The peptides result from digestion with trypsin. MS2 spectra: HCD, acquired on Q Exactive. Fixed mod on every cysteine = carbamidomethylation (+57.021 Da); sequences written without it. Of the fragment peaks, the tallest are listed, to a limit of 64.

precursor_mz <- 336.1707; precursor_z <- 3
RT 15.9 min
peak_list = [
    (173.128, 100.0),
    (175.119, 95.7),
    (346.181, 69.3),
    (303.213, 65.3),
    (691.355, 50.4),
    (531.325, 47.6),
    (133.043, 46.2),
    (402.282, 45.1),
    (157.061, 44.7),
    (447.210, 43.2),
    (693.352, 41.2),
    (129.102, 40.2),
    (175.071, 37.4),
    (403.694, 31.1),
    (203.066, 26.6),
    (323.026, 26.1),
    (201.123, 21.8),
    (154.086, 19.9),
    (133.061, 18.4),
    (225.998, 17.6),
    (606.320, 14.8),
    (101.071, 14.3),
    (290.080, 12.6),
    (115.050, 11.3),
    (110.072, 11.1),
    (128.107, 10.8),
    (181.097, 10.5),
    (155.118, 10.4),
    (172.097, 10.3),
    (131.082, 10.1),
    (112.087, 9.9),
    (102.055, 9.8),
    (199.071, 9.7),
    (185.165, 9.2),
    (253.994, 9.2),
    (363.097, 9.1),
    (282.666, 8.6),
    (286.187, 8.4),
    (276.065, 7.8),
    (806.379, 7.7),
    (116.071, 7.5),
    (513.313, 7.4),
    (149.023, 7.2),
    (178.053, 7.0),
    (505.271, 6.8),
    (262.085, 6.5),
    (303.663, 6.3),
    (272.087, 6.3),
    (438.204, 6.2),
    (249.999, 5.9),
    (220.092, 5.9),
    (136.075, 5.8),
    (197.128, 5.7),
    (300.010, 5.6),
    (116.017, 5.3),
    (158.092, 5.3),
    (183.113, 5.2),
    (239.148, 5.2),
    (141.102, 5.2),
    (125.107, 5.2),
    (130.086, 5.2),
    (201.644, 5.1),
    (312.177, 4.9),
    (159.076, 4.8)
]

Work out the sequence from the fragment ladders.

The precursor, m/z 336.1707 with charge state 3+, has neutral mass 1005.490 Da.

Stepping through the y ions from the C-terminus, beginning from water plus a proton (19.018):
y1 175.119: +156.101 = R
y2 303.213: +128.094 = K
y3 402.282: +99.069 = V
y4 531.325: +129.043 = E
y5 691.355: +160.030 = C(+57.02)
y6 806.379: +115.024 = D
From the last y ion to the intact peptide (MH+): 200.12 = a gap that could be L/I + S, or T + V

Together the steps give [200.12 Da]DCEVKR, with each open stretch written as its mass.

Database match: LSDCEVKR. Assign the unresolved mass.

200.12 = LS (calculated 200.116)
Total: 1005.491 Da calculated, 1005.490 Da from the precursor.

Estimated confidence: 99%
Explained peaks: 102.055: immonium E; 112.087: immonium R-NH3; 133.043: immonium C(cam); 158.092: y1-NH3; 173.128: a2; 175.071: int SD-CO; 175.119: y1; 183.113: b2-H2O; 201.123: b2; 201.644: y3++; 203.066: int SD; 262.085: int CE-CO; 276.065: int DC; 286.187: y2-NH3; 290.080: int CE; 303.213: y2; 346.181: y5++; 363.097: int SDC; 402.282: y3; 403.694: y6++; 438.204: y7-H2O++; 447.210: y7++; 513.313: y4-H2O; 531.325: y4; 691.355: y5; 806.379: y6